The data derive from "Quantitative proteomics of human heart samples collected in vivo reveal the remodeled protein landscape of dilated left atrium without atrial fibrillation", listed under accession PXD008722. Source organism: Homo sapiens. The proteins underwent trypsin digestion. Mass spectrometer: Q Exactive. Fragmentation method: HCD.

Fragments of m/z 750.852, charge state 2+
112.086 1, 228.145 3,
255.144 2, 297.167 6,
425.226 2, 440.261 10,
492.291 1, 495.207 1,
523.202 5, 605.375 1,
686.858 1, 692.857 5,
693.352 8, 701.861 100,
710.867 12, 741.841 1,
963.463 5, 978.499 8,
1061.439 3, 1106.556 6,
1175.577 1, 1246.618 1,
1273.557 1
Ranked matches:
1. RAS[Phospho]GAPSAGPEPAPR - 0.90
Chemical formula: C59H98N21O23P | Intensity explained: 84% | Protein match: Perilipin-1 (PLIN1, O60240) | Position in protein: 434-448 | Protein's organism: Homo sapiens | Neutral mass: 1499.689 Da | Residues the ladder does not order: R1-A2, G4-A5, P6-E11, P12-R15
Matched peaks: 112.086 R-NH3 immonium | 228.145 b2 | 255.144 y2-NH3 | 297.167 b3-H3PO4 | 425.226 b5-H3PO4 | 440.261 y4 | 495.207 a5 | 523.202 b5 | 701.861 p-H3PO4++ | 741.841 p-H2O++ | 963.463 b11-H3PO4 | 978.499 y10 | 1061.439 b11 | 1106.556 y12 | 1175.577 y13-H3PO4 | 1246.618 y14-H3PO4 | 1273.557 y13